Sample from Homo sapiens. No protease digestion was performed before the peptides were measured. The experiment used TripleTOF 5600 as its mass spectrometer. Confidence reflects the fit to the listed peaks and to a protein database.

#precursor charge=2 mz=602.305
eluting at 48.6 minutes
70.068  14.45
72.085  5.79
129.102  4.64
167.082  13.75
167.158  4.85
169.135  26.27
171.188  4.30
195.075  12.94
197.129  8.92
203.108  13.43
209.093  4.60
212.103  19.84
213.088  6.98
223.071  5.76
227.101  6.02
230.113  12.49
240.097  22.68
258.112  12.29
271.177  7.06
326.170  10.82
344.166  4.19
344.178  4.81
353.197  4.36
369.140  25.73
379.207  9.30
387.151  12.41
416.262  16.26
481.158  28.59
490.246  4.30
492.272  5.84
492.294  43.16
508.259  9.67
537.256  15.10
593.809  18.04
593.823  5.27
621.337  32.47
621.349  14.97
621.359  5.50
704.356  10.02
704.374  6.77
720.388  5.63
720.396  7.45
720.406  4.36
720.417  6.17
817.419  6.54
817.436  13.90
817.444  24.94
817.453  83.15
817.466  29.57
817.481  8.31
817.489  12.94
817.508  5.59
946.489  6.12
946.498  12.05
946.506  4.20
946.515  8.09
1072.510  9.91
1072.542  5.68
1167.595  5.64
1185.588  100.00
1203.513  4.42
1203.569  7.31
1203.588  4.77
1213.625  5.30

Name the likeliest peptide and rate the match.
QEEPVEGFRI
How sure: confident, 99%

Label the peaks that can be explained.
230.113 -> a(2); 240.097 -> b(2)-18; 258.112 -> b(2); 271.177 -> y(2)-17; 326.170 -> internal EPV; 369.140 -> b(3)-18; 387.151 -> b(3); 492.294 -> y(4); 621.337 -> y(5); 720.406 -> y(6); 817.453 -> y(7); 946.498 -> y(8); 1072.510 -> b(9)

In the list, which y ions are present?
y4, y5, y6, y7 and y8.

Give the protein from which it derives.
Ubiquitin-conjugating enzyme E2 R2 (UBE2R2, Q712K3), residues 21 to 30.